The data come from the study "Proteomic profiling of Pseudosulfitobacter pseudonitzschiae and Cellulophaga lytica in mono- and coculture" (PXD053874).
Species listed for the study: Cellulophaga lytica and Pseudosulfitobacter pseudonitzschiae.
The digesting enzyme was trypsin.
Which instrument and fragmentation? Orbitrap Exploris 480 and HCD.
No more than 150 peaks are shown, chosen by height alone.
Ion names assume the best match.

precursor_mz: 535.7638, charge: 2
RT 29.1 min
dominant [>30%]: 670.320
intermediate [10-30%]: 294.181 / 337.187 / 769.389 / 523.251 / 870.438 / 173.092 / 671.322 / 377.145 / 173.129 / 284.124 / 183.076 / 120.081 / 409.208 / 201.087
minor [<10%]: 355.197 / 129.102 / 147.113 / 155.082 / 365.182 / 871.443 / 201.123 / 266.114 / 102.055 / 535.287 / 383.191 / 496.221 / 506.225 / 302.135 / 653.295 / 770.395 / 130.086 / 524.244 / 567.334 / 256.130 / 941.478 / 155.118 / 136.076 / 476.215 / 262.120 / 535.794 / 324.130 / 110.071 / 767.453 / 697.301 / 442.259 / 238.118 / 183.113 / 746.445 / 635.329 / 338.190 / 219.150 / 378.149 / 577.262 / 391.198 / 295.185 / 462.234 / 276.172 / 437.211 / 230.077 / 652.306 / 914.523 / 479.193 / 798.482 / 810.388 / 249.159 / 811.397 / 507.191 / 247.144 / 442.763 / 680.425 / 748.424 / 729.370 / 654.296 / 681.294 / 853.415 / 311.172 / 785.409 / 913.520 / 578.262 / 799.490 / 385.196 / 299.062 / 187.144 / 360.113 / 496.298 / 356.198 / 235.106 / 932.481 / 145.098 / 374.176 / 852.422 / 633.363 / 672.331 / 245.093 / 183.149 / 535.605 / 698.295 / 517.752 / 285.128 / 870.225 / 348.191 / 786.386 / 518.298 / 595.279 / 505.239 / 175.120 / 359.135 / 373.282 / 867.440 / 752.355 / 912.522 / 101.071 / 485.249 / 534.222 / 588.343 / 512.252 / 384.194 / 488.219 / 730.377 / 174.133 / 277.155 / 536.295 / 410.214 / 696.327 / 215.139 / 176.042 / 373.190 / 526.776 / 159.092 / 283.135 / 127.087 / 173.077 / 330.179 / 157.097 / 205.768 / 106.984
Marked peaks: 147.113 -> y1+; 294.181 -> y2+; 409.208 -> y3+; 523.251 -> y4+; 670.320 -> y5+; 769.389 -> y6+; 385.196 -> y6++; 870.438 -> y7+; 941.478 -> y8+; 201.087 -> b2+; 302.135 -> b3+; 129.102 -> y1-H2O+; 130.086 -> y1-NH3+; 276.172 -> y2-H2O+; 277.155 -> y2-NH3+; 391.198 -> y3-H2O+; 505.239 -> y4-H2O+; 506.225 -> y4-NH3+; 652.306 -> y5-H2O+; 653.295 -> y5-NH3+; 752.355 -> y6-NH3+; 852.422 -> y7-H2O+; 853.415 -> y7-NH3+; 462.234 -> y8-H2O++; 183.076 -> b2-H2O+; 284.124 -> b3-H2O+; 383.191 -> b4-H2O+; 102.055 -> a1+; 173.092 -> a2+; 173.129 -> int TV-CO; 183.113 -> int TV-H2O; 201.123 -> int TV; 219.150 -> int VF-CO; 230.077 -> int ND; 247.144 -> int VF; 262.120 -> int FN; 330.179 -> int TVF-H2O; 348.191 -> int TVF; 377.145 -> int FND; 476.215 -> int VFND; 120.081 -> imm F; 174.133 -> int TV-CO isotope; 285.128 -> b3-H2O+ isotope; 295.185 -> y2+ isotope; 378.149 -> int FND isotope; 384.194 -> b4-H2O+ isotope; 410.214 -> y3+ isotope; 654.296 -> y5-NH3+ isotope; 671.322 -> y5+ isotope; 672.331 -> y5+ 2nd isotope; 770.395 -> y6+ isotope; 871.443 -> y7+ isotope
Peptide candidates:
  EATVFNDFK (prob. 0.99)
Modified residues: none
Calculated monoisotopic mass: 1069.5080 Da
Precursor mass error: +4.7 ppm
Matched intensity: 72%
Measured neutral mass: 1069.513 Da
Likely interfering peptide: GVFSIAALHR, charge 2, m/z 535.81; its peaks: 157.097 -> b2+; 175.120 -> y1+; 496.298 -> y4+; 567.334 -> y5+; 680.425 -> y6+; 767.453 -> y7+; 914.523 -> y8+